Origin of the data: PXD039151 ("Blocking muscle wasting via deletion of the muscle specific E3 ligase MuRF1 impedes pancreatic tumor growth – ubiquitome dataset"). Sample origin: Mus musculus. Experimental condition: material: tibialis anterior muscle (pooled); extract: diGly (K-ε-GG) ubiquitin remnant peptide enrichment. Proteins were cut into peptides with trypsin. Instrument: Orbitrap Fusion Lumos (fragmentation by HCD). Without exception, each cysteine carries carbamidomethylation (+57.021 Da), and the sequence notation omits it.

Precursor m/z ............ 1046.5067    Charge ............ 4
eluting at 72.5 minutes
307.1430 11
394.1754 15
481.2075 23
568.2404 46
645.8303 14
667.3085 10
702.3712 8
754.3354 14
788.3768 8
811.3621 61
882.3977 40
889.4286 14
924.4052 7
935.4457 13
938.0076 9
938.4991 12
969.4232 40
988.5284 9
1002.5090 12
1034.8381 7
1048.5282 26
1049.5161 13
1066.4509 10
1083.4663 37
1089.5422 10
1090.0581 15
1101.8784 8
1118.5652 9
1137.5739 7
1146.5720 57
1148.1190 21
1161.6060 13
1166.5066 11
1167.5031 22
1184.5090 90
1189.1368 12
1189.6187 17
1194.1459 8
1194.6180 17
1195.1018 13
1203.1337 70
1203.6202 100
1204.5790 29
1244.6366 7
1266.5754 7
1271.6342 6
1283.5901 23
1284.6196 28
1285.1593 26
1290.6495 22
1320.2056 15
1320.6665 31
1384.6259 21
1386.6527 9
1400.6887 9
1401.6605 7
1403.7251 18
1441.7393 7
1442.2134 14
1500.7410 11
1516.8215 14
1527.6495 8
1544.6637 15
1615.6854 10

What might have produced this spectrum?
LSSNKEEFILEILKTETSDGGLYACTVTNSAGSVSSSCK
Reliability: 99%

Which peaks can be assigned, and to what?
307.14 [y2], 394.18 [y3], 481.21 [y4], 568.24 [y5], 667.31 [y6], 754.34 [y7], 811.36 [y8], 882.40 [y9], 969.42 [y10], 1083.47 [y11], 1184.51 [y12], 1283.59 [y13], 1384.63 [y14], 1544.66 [y15], 1615.69 [y16], 788.38 [b7], 935.45 [b8], 1048.53 [b9], 1161.61 [b10], 1290.65 [b11], 645.83 [b11²⁺], 1403.73 [b12], 702.37 [b12²⁺], 1516.82 [b13], 938.01 [b16²⁺], 988.53 [b17²⁺], 1089.54 [b19²⁺], 1146.57 [b21²⁺], 1203.13 [b22²⁺], 1066.45 [y11-NH3], 1166.51 [y12-H2O], 1167.50 [y12-NH3], 1266.58 [y13-NH3], 1527.65 [y15-NH3], 1137.57 [b21-H2O²⁺], 1194.62 [b22-NH3²⁺], 1442.21 [b26-NH3²⁺]

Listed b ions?
b7, b8, b9, b10, b11, b12, b13, b16, b17, b19, b21 and b22.